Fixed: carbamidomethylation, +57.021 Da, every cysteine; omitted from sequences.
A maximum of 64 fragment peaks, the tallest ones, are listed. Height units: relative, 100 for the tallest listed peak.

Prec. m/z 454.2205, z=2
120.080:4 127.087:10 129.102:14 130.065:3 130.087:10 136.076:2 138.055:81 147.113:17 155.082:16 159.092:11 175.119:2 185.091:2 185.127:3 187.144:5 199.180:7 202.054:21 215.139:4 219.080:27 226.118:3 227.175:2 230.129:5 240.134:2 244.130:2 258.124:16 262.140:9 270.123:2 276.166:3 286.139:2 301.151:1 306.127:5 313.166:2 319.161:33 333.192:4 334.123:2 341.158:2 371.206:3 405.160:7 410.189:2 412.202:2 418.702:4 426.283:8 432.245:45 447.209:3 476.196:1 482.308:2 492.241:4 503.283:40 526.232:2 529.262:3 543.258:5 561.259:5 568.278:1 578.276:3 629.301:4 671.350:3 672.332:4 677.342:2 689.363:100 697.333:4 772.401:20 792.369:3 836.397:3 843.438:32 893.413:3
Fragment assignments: y1 at 147.113, y2 at 262.140, y3 at 319.161, y4 at 432.245, y5 at 503.283, y6 at 689.363, y7 at 836.397, y7++ at 418.702, b2 at 219.080, b3 at 405.160, b4 at 476.196, y1-H2O at 129.102, y1-NH3 at 130.087, y2-H2O at 244.130, y3-H2O at 301.151, y6-H2O at 671.350, y6-NH3 at 672.332, y7-CH4SO at 772.401, y7-NH3++ at 410.189, b2-CH4SO at 155.082, b7-CH4SO at 697.333, int AL at 185.127, int WA-CO at 230.129, int WA at 258.124, int LGD at 286.139, int M[Oxidation]W-CO at 306.127, int M[Oxidation]W at 334.123, int WAL at 371.206, imm. W at 159.092
Sequences that fit:
1. AM[Oxidation]WALGDK [high]
Molecular formula: C40H62N10O12S | Theoretical neutral mass: 906.4269 Da | Mass error: -0.5 ppm | Intensity explained: 63% | Neutral mass: 906.426 Da | Order taken from the database: none

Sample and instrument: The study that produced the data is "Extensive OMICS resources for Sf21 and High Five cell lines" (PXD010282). The study's record names Spodoptera frugiperda and Trichoplusia ni. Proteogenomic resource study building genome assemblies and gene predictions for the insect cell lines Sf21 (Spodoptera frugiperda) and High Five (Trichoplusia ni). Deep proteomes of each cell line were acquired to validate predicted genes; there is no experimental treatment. Conditions of this sample: strain: High Five; material: cells; extract: tryptic peptides, high pH reversed-phase prefractionated; method: MaxQuant Andromeda peak list, HCD FTMS. Digestion was done with trypsin. Fragment m/z values are singly charged equivalents where a charge could be assigned, and as recorded otherwise.